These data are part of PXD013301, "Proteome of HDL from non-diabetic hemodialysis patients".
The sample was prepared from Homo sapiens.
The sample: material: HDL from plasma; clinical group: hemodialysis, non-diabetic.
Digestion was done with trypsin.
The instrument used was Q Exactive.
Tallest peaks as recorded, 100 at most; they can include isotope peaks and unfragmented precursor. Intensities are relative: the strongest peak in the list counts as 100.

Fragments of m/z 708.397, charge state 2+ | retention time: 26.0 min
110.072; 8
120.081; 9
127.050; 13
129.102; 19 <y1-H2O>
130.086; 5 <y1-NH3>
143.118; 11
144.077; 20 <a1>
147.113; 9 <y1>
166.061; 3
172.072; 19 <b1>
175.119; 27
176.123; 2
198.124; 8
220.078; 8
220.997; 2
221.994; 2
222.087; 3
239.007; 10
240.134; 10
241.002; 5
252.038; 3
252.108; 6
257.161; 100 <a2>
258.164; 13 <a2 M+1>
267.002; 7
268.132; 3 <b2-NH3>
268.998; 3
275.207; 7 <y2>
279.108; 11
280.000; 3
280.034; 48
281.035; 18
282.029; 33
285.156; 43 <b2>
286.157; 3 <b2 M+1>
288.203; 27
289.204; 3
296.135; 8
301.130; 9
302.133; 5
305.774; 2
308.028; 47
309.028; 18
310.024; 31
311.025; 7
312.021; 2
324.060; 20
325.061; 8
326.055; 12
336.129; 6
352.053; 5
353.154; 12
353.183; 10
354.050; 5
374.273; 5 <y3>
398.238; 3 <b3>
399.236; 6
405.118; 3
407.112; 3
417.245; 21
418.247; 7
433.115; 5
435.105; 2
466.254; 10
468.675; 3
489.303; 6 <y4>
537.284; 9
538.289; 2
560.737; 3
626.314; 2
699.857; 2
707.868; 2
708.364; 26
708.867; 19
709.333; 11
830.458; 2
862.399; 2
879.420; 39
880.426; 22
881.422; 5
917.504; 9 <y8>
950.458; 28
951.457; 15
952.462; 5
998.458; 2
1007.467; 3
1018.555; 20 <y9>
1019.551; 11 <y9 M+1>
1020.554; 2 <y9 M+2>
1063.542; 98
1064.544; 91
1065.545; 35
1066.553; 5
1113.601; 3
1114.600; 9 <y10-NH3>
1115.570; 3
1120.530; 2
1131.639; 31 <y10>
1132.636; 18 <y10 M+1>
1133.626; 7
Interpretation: (cam)-NILTSNNIDVKK
Assignment confidence: very likely
Calculated monoisotopic mass: 1414.7780 Da | Backbone bonds with an ion: 8 of 11 | Protein match: Apolipoprotein D (APOD, P05090) | Protein positions: 165-176 | Species: Homo sapiens